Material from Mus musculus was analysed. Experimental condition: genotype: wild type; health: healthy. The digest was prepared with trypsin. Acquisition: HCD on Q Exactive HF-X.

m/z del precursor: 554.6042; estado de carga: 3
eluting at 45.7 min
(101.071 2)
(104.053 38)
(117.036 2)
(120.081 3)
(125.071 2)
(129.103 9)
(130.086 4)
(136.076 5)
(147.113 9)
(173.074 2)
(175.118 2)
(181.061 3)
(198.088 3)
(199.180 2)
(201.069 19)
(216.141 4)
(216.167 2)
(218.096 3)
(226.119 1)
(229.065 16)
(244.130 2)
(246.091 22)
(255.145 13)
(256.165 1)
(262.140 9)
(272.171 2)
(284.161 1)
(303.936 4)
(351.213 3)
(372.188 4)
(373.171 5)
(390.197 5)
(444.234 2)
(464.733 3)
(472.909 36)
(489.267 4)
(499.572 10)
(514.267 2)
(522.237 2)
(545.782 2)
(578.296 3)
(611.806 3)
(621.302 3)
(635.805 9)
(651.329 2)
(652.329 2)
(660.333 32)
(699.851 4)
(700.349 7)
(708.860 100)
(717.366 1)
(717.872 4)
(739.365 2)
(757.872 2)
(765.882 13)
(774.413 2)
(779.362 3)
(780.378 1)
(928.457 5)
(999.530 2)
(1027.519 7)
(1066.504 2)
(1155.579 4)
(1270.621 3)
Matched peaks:
* 147.113 = y1 +K
* 262.140 = y2 +D
* 390.197 = y3 +Q
* 489.267 = y4 +V
* 652.329 = y5 +Y
* 739.365 = y6 +S
* 1066.504 = y9 +PET
* 611.806 = y10^2 +R
* 660.333 = y11^2 +P
* 708.860 = y12^2 +P
* 472.909 = y12^3
* 765.882 = y13^2 +N
* 246.091 = b2 +MN
* 129.103 = y1-H2O
* 130.086 = y1-NH3
* 244.130 = y2-H2O
* 372.188 = y3-H2O
* 373.171 = y3-NH3
* 651.329 = y11-H2O^2
* 699.851 = y12-H2O^2
* 700.349 = y12-NH3^2
* 229.065 = b2-NH3
* 218.096 = a2
* 351.213 = PPR internal
* 101.071 = imm Q
* 104.053 = imm M
* 136.076 = imm Y
Shortlist:
- MNPPRPETSYVQDK (prob. 0.99)
Mods: none
Calculated monoisotopic mass: 1660.7879 Da
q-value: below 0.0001
Neutral mass: 1660.791 Da
Residues the ladder does not order: P6-T8